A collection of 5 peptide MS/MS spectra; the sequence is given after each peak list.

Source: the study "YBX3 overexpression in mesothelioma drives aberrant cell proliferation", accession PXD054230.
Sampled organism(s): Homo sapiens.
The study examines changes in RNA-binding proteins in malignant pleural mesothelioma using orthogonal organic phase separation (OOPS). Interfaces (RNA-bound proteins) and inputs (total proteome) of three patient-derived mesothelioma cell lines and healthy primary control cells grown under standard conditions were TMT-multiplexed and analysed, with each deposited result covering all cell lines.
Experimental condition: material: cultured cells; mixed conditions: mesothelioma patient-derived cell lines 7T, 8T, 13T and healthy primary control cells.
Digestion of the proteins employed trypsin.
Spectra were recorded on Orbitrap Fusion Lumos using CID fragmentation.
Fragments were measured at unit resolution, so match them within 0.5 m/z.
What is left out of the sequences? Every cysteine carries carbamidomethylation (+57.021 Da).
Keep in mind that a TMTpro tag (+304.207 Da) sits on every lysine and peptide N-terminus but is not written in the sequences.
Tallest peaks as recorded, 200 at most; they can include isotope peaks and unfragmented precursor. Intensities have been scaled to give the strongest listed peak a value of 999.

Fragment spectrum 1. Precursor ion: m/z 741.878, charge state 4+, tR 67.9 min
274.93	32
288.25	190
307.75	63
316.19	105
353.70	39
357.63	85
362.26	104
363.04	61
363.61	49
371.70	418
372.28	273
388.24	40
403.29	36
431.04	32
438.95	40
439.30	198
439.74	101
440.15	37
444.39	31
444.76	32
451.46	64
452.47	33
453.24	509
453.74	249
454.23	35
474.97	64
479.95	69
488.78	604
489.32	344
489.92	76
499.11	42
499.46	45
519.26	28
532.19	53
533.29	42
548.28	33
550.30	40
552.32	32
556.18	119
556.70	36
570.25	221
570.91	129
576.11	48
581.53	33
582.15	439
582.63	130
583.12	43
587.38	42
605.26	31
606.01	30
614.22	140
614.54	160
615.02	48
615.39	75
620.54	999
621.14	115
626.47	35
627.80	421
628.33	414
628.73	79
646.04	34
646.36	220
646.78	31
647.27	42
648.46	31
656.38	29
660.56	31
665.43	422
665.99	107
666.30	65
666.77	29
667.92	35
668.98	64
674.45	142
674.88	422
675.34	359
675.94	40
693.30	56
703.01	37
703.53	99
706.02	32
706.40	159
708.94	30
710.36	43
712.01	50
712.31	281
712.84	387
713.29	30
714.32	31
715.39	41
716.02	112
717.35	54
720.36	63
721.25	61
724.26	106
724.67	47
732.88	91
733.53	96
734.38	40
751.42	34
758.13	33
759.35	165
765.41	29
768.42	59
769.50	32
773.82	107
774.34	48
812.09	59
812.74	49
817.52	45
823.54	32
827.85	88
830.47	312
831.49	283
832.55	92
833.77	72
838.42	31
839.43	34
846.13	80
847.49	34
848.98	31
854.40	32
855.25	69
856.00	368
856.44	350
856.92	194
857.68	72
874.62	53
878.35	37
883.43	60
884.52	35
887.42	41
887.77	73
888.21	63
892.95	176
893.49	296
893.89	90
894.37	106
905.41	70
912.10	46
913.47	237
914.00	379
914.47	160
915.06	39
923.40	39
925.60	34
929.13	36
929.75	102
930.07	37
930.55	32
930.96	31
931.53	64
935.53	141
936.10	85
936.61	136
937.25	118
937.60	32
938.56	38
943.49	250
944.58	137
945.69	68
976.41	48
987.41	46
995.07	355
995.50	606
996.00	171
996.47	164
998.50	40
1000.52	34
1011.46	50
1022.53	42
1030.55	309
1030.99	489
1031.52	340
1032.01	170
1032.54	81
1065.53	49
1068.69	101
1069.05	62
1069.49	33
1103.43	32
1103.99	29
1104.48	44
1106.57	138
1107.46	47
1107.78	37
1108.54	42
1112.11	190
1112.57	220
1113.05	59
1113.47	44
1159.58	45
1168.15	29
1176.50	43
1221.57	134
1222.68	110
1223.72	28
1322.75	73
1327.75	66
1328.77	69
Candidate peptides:
1. GHDQYAYDGKDYIALNEDLR, 99%
Modifications: only the fixed ones
Monoisotopic mass: 2963.4910 Da
Measured neutral mass: 2963.483 Da
Residues the ladder does not order: H2-D3, L19-R20
Fragment assignments:
y2: 288.25
b1: 362.26
b4++: 371.70
y3: 403.29
b5++: 453.24
b6++: 488.78
y4: 532.19
b7++: 570.25
b10+++: 582.15
b3: 614.22
b11+++: 620.54
b8++: 627.80
y5: 646.36
b12+++: 674.88
y6: 759.35
y11++: 827.85
y7: 830.47
y12++: 856.00
b5: 905.41
y13++: 913.47
y8: 943.49
y8 13C: 944.58
b6: 976.41
y14++: 995.50
y15++: 1030.99
y9: 1106.57
y9 13C: 1107.46
y16++: 1112.11
y10: 1221.57
y10 13C: 1222.68

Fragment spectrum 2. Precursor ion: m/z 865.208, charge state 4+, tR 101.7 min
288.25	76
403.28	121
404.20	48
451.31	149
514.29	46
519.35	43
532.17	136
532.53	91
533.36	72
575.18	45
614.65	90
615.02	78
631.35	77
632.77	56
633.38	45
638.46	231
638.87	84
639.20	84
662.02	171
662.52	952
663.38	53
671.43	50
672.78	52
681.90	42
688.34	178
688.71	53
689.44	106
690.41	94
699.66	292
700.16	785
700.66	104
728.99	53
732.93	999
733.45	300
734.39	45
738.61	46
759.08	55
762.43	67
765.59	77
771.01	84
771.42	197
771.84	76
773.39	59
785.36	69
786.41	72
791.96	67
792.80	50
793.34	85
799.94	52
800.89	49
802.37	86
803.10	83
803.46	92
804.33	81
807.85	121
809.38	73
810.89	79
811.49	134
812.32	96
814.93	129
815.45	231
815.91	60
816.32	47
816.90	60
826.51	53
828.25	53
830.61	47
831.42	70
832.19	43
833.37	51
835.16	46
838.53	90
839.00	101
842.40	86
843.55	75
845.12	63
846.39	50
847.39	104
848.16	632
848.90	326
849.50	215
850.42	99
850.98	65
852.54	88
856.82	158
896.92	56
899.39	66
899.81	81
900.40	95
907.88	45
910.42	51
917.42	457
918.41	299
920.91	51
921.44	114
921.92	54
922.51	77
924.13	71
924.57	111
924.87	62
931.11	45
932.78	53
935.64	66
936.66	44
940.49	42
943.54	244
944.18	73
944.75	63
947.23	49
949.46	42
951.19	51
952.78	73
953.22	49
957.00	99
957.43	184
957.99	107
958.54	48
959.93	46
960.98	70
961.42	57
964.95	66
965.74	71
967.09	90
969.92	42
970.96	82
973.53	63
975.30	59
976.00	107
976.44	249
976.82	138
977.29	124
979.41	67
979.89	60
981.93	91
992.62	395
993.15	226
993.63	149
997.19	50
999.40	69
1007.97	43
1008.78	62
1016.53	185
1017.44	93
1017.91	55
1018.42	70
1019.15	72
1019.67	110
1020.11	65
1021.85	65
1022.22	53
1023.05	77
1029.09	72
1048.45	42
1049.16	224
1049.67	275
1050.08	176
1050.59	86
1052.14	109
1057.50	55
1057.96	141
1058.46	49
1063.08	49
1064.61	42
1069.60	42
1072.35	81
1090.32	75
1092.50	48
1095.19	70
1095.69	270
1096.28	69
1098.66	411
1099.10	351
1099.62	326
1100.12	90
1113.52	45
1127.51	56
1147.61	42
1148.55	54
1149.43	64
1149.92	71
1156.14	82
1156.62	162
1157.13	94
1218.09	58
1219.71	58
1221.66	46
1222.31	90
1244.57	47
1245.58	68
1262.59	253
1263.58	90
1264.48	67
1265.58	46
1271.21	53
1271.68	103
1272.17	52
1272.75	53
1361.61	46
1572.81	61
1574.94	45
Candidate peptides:
1. TLGLYGKDQQEAALVDMVNDGVEDLR, 99%
Modifications: only the fixed ones
Monoisotopic mass: 3456.8056 Da
Measured neutral mass: 3456.803 Da
Residues the ladder does not order: T1-L2, G3-Y5, G6-E11, L25-R26
Fragment assignments:
y2: 288.25
y3: 403.28
b2: 519.35
y4: 532.17
y5: 631.35
y6: 688.34
y7: 803.46
b5: 852.54
y8-NH3: 900.40
y8: 917.42
y8 13C: 918.41
b11++: 921.44
b12++: 957.00
b13++: 992.62
y9: 1016.53
y9 13C: 1017.44
b14++: 1049.16
b15++: 1098.66
b16++: 1156.62
y11: 1262.59
y11 13C: 1263.58
b18++: 1271.68
y12: 1361.61

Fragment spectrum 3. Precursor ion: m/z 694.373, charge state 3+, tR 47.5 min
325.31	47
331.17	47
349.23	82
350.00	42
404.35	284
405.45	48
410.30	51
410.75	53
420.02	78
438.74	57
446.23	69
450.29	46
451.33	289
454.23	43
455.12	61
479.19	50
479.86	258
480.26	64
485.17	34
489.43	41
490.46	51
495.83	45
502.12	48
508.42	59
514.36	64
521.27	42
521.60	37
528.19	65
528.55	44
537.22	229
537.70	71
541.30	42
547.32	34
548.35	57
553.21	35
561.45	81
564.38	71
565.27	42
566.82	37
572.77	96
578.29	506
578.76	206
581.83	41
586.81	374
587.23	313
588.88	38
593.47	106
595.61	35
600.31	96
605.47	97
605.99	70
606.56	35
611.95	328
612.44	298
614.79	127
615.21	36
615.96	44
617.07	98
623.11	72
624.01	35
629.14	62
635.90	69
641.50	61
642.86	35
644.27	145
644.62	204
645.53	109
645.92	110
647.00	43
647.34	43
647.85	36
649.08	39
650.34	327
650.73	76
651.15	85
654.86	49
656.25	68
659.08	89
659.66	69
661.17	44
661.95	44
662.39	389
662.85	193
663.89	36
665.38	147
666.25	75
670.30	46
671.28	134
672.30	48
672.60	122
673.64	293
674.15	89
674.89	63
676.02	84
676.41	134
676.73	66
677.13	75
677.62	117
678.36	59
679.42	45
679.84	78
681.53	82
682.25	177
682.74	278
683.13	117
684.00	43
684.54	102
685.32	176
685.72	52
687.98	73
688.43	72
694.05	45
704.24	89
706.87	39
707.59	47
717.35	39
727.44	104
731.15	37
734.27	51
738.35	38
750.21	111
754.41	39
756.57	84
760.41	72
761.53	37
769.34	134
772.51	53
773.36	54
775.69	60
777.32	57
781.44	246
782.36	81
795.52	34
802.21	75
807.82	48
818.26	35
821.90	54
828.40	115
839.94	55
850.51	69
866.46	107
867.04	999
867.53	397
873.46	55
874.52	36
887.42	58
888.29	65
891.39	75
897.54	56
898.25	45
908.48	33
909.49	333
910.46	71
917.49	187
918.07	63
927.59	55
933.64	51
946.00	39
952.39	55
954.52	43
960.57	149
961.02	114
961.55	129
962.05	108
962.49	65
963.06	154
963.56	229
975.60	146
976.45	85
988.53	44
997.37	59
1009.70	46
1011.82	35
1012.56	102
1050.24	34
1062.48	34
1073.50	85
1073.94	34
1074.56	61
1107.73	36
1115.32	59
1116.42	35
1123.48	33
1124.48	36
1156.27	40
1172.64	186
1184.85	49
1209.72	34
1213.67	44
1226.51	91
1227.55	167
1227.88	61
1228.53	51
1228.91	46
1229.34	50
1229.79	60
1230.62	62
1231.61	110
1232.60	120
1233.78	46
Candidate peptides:
1. VPSGQNADVQKTDN, 99%
Modifications: only the fixed ones
Monoisotopic mass: 2080.1046 Da
Measured neutral mass: 2080.097 Da
Residues the ladder does not order: P2-Q5, D13-N14
Fragment assignments:
y3: 349.23
b1: 404.35
b1 13C: 405.45
b7++: 479.86
b8++: 537.22
b9++: 586.81
b5: 773.36
y4: 781.44
y4 13C: 782.36
b11++: 867.04
b6: 887.42
y5: 909.49
y5 13C: 910.46
b12++: 917.49
b8: 1073.50
b9: 1172.64

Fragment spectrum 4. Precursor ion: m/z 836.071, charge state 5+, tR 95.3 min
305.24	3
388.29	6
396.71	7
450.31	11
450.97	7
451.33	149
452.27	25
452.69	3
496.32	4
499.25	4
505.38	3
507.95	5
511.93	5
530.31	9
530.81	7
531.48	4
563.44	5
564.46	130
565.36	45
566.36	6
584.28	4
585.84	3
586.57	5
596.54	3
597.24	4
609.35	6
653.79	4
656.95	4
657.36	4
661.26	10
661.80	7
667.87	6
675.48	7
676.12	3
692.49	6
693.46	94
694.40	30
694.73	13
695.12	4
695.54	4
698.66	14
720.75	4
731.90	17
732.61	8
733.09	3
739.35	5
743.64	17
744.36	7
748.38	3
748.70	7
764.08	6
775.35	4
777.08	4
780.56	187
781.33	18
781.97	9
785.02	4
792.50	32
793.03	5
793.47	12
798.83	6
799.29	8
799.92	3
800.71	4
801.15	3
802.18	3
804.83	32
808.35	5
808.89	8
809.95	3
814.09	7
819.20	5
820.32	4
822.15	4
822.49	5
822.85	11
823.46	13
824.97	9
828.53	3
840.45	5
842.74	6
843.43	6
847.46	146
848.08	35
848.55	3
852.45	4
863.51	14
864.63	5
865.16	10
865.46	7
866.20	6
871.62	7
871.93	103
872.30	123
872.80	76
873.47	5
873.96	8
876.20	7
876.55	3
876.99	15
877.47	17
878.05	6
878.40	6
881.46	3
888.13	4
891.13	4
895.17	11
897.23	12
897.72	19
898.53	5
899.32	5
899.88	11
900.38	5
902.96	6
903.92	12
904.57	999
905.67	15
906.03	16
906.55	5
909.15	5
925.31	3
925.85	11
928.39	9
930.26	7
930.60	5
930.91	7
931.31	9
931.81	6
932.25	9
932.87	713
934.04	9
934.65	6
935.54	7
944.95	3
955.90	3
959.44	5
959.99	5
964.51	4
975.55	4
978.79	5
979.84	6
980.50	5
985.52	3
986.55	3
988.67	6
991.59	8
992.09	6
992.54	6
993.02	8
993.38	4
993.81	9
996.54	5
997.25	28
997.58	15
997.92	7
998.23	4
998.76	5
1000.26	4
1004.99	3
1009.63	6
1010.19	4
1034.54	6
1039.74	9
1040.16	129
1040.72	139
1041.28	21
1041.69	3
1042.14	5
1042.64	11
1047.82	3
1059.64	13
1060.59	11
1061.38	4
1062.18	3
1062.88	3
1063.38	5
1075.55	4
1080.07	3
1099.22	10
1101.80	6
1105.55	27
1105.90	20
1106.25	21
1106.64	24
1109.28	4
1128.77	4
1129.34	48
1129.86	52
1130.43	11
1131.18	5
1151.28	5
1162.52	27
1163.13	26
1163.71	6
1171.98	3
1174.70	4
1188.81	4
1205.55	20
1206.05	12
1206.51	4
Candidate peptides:
1. SVVLMSHLGRPDGVPMPDKYSLEPVAVELK, 90%
Modifications: only the fixed ones
Monoisotopic mass: 4175.3308 Da
Measured neutral mass: 4175.319 Da
Residues the ladder does not order: S1-V25
Fragment assignments:
y1: 451.33
y1 13C: 452.27
y2: 564.46
y2 13C: 565.36
y3: 693.46
y3 13C: 694.40
y4: 792.50
b6-NH3: 904.57
b6-NH3 13C: 905.67
b7-H2O or y23+++: 1040.72
b25+++: 1105.55

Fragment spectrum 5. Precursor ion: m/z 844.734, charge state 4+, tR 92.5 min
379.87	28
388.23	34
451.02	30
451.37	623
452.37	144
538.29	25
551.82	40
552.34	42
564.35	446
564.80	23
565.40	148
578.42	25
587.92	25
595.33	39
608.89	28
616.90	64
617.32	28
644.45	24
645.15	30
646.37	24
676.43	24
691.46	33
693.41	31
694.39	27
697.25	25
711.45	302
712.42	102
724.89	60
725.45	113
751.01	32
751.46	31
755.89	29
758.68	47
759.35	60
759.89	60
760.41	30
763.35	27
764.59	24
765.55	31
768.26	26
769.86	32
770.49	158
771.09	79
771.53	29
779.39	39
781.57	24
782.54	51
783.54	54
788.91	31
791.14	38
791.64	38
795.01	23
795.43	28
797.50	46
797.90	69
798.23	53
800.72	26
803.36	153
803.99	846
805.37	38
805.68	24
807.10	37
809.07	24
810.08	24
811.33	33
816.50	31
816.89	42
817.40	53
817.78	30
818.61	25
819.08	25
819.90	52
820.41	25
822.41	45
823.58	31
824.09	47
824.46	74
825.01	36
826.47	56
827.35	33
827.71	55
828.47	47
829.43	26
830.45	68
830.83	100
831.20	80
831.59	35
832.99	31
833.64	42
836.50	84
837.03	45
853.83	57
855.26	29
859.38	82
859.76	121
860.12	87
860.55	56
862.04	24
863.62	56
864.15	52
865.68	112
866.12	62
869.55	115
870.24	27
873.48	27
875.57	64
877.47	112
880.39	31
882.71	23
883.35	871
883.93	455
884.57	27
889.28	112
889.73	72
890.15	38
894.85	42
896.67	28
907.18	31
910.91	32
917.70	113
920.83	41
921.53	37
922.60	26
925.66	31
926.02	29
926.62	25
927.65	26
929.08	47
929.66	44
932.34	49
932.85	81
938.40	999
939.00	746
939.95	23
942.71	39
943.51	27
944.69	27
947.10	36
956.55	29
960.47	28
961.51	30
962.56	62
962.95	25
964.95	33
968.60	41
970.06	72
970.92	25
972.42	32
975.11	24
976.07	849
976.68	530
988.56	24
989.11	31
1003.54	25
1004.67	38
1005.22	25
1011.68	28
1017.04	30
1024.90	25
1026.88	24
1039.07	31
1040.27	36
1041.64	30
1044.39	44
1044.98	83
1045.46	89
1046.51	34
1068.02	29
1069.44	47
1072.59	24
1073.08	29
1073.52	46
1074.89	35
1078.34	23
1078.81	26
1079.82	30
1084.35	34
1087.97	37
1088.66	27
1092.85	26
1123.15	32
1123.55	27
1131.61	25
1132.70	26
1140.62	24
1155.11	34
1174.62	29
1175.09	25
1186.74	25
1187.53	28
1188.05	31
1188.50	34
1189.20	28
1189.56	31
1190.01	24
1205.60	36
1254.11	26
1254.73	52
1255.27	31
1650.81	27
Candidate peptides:
1. SSVLIAQQTDTSDPEKVVSAFLK, 90%
Modifications: only the fixed ones
Monoisotopic mass: 3374.9119 Da
Measured neutral mass: 3374.907 Da
Residues the ladder does not order: S1-V3, I5-A6, T9-D13, P14-E15, K16-V17
Fragment assignments:
y1: 451.37
y1 13C: 452.37
y2: 564.35
b3: 578.42
b4: 691.46
y3: 711.45
y3 13C: 712.42
y4: 782.54
b14-H2O++: 865.68
y5: 869.55
b6: 875.57
b15++: 939.00
y6: 968.60
b7: 1003.54
b8: 1131.61
b13: 1650.81